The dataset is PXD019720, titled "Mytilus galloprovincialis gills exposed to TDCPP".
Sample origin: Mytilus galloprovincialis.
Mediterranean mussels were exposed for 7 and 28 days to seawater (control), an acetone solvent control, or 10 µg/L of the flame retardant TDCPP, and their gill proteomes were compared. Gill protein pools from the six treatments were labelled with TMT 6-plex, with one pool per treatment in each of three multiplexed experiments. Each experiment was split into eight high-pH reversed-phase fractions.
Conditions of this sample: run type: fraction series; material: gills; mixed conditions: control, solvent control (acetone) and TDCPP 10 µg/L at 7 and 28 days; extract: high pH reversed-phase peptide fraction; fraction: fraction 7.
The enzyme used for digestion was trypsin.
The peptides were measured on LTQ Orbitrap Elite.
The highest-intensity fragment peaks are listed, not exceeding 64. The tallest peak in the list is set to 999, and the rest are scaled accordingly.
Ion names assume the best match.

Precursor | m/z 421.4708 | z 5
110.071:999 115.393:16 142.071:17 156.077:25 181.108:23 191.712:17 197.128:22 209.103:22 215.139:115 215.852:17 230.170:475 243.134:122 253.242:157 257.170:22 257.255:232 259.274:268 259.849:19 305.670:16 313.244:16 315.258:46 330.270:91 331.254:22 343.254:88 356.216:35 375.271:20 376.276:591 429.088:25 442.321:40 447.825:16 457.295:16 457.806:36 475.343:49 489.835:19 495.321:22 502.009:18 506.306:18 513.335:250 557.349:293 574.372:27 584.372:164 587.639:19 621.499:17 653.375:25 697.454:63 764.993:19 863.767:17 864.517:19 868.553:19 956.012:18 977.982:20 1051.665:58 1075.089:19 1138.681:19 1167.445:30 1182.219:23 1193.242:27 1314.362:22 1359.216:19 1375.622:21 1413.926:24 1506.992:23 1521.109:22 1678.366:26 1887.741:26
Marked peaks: y1 at 376.276; y2 at 513.335; y2(2+) at 257.170; y3 at 584.372; y4 at 697.454; b1 at 343.254; b2 at 442.321; b3 at 557.349; b4(2+) at 457.806; b5 at 1051.665; y2-H2O at 495.321; y9-H2O(2+) at 764.993; b6-NH3(2+) at 574.372; a1 at 315.258; internal-AH-CO at 181.108; internal-AH at 209.103; internal-LE-CO at 215.139; internal-LE at 243.134; internal-LEI at 356.216; imm(H) at 110.071; cleaved tag at 230.170
Peptide call: [TMT6plex]-IVDK[TMT6plex]HLEILAHK[TMT6plex], probability 99%
Mods: a TMT 6/10/11-plex tag on the N-terminus, a TMT 6/10/11-plex tag on K4 and a TMT 6/10/11-plex tag on K12
Calculated mass: 2102.3184 Da
Error: -0.4 ppm
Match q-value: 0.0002
Organism: Mytilus galloprovincialis
Measured neutral mass: 2102.318 Da
Order not shown by the fragments: L6-I8